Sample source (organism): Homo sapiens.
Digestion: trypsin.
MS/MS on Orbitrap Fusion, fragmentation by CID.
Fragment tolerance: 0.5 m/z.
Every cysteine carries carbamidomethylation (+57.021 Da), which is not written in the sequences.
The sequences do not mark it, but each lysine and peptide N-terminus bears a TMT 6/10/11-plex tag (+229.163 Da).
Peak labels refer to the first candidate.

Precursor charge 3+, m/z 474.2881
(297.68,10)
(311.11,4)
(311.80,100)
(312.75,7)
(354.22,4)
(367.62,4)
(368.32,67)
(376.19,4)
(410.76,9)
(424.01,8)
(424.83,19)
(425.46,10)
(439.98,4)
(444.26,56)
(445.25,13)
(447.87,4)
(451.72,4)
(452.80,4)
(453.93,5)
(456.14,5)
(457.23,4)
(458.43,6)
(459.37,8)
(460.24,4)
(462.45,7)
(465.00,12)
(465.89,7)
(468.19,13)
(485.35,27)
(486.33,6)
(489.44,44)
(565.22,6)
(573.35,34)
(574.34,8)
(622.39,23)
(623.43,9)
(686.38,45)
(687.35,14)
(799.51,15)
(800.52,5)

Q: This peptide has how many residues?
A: Number of residues: 11.

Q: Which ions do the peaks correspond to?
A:
- y4, 444.26
- y6 +LE, 686.38
- y7 +L, 799.51
- b3 +VGV, 485.35
- b4 +H, 622.39
- b4++, 311.80
- b5++ +L, 368.32
- b6++ +L, 424.83
- b7++ +E, 489.44
- y5 or b9++, 573.35
- y4 isotope, 445.25
- b3 isotope, 486.33
- b4 isotope, 623.43
- y6 isotope, 687.35
- y7 isotope, 800.52

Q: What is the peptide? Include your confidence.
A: VGVHLLEPATR
Certainty: very high, 99%

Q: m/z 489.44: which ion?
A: You are looking at b7++ at m/z 489.44, which corresponds to the first 7 residues (VGVHLLE), charge 2+.

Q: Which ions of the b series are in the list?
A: b3, b4, b5, b6 and b7.

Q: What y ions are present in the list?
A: y4, y6 and y7.